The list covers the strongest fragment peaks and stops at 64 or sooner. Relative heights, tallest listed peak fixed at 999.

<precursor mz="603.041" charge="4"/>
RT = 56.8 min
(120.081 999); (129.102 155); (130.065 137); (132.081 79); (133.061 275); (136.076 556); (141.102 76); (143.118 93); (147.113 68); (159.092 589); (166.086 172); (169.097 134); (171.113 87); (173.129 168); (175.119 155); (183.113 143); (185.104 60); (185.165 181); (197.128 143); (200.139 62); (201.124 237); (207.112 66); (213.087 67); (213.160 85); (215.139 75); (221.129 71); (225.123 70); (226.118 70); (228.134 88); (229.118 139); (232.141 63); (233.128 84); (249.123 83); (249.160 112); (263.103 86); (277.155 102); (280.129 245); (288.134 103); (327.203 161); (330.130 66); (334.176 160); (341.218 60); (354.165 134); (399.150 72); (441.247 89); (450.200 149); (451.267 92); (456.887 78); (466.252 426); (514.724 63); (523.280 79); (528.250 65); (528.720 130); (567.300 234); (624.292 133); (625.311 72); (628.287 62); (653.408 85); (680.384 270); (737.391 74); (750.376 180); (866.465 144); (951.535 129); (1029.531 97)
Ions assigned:
ion	m/z
immonium F	120.081
immonium W	159.092
immonium Y	136.076
y4	466.252
y6	680.384
a2	201.124
y5	567.300
y1	175.119
y7	866.465
int(LT-18)	197.128
b2	229.118
int(IY-28)	249.160
int(IY)	277.155
y8	1029.531
int(DF)	263.103
int(LT)	215.139
y2	232.141
y3(2+)	185.104
Possible peptides:
  IDSFQYHNDFIYWLTPHGR (0.99)
Mods: none; Formula: C114H153N29O30; Explained intensity: 47%; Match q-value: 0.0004; Protein: Cytochrome P450 4B1 (Cyp4b1, Q64462); Protein positions: 226-244; Species: Mus musculus; Measured neutral mass: 2408.135 Da

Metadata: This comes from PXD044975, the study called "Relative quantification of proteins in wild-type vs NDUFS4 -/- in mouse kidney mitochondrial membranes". This sample is of Mus musculus origin. Sample conditions: material: kidney mitochondrial membranes; genotype: wild type; health: healthy; time: age 4-5 weeks. Cleaved with trypsin. Acquisition details: instrument Q Exactive HF, fragmentation HCD.